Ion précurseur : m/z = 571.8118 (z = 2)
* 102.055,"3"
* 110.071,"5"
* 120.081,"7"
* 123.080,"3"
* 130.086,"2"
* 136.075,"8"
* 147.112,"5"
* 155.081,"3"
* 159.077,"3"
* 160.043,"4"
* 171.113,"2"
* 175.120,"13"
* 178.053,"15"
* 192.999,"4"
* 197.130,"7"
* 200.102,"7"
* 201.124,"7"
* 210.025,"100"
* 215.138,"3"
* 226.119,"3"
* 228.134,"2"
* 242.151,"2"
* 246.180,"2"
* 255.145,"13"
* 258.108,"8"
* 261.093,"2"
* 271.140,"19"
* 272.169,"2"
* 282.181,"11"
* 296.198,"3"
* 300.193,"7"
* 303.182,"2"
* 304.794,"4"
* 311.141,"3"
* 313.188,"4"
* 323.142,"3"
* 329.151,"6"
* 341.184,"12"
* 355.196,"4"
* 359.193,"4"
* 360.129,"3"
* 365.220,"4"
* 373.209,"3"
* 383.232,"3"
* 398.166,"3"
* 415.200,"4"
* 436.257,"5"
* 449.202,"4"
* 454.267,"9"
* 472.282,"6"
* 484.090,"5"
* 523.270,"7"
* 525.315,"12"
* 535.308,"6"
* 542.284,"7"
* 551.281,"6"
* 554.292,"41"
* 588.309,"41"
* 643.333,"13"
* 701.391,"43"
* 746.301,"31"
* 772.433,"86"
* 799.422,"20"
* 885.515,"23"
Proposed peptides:
#1 GAEIALGEVQR - 99%
Mods: none
Error: -0.1 ppm
Matched intensity: 31%
Cleavages seen: 6 of 10
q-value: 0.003
Protein match: Calcium-dependent protein kinase (CHLRE_19g750597v5, A0A2K3CND8)
Taxon: Chlamydomonas reinhardtii
Precursor neutral mass: 1141.609 Da
Peak assignments:
* 102.055,"3" "imm. E"
* 110.071,"5" "unknown"
* 120.081,"7" "unknown"
* 123.080,"3" "unknown"
* 130.086,"2" "unknown"
* 136.075,"8" "unknown"
* 147.112,"5" "unknown"
* 155.081,"3" "unknown"
* 159.077,"3" "unknown"
* 160.043,"4" "unknown"
* 171.113,"2" "unknown"
* 175.120,"13" "y1+"
* 178.053,"15" "unknown"
* 192.999,"4" "unknown"
* 197.130,"7" "unknown"
* 200.102,"7" "unknown"
* 201.124,"7" "unknown"
* 210.025,"100" "unknown"
* 215.138,"3" "unknown"
* 226.119,"3" "unknown"
* 228.134,"2" "unknown"
* 242.151,"2" "internal ALG"
* 246.180,"2" "unknown"
* 255.145,"13" "unknown"
* 258.108,"8" "b3+"
* 261.093,"2" "unknown"
* 271.140,"19" "unknown"
* 272.169,"2" "unknown"
* 282.181,"11" "unknown"
* 296.198,"3" "unknown"
* 300.193,"7" "unknown"
* 303.182,"2" "y2+"
* 304.794,"4" "unknown"
* 311.141,"3" "unknown"
* 313.188,"4" "unknown"
* 323.142,"3" "unknown"
* 329.151,"6" "unknown"
* 341.184,"12" "unknown"
* 355.196,"4" "unknown"
* 359.193,"4" "unknown"
* 360.129,"3" "unknown"
* 365.220,"4" "unknown"
* 373.209,"3" "unknown"
* 383.232,"3" "unknown"
* 398.166,"3" "unknown"
* 415.200,"4" "unknown"
* 436.257,"5" "unknown"
* 449.202,"4" "unknown"
* 454.267,"9" "unknown"
* 472.282,"6" "unknown"
* 484.090,"5" "unknown"
* 523.270,"7" "unknown"
* 525.315,"12" "unknown"
* 535.308,"6" "unknown"
* 542.284,"7" "unknown"
* 551.281,"6" "unknown"
* 554.292,"41" "unknown"
* 588.309,"41" "y5+"
* 643.333,"13" "unknown"
* 701.391,"43" "y6+"
* 746.301,"31" "unknown"
* 772.433,"86" "y7+"
* 799.422,"20" "unknown"
* 885.515,"23" "y8+"

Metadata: Organism of origin: Chlamydomonas reinhardtii. Recorded for this sample: material: isolated lipid droplets; treatment: nitrogen starvation; genotype: abhd1-2 knockout. Proteins were digested with trypsin. Measured on Q Exactive HF.